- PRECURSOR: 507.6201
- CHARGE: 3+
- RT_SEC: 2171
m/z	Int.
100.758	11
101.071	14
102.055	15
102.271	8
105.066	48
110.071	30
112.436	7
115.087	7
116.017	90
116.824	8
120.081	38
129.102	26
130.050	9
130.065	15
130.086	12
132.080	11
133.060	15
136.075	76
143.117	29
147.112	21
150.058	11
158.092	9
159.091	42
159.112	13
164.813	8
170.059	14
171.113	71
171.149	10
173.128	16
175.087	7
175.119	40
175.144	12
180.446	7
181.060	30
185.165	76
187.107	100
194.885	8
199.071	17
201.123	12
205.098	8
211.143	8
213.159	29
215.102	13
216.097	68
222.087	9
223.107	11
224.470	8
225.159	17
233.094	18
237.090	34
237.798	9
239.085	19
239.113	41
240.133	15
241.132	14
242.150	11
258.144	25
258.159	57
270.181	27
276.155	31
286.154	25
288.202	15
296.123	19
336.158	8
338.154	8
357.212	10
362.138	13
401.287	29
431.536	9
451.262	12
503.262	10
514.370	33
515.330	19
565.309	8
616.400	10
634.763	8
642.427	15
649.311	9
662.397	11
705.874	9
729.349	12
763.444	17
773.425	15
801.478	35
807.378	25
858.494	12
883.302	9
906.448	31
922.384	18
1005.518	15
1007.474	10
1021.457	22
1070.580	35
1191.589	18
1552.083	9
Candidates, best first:
1. LVTHPDSEQLLLR (0.99)
Formula: C67H113N19O21; Monoisotopic mass: 1519.8358 Da; Intensity explained: 18%; Backbone bonds with an ion: 8 of 12; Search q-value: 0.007; Protein: Probable conserved integral membrane transport protein (kefB, L7N665); Residues: 209-221; Species: Mycobacterium tuberculosis; Measured neutral mass: 1519.838 Da
Assignments:
- 101.071: Q immonium
- 102.055: E immonium
- 110.071: H immonium
- 158.092: y_1-NH3
- 175.119: y_1
- 185.165: a_2
- 213.159: b_2
- 288.202: y_2
- 401.287: y_3
- 451.262: b_4
- 514.370: y_4
- 642.427: y_5
- 858.494: y_7
- 1007.474: b_9
- 1070.580: y_9

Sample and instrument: The study's record names Homo sapiens and Mycobacterium tuberculosis H37Rv. The digestion used trypsin. Spectra were acquired on Q Exactive HF-X.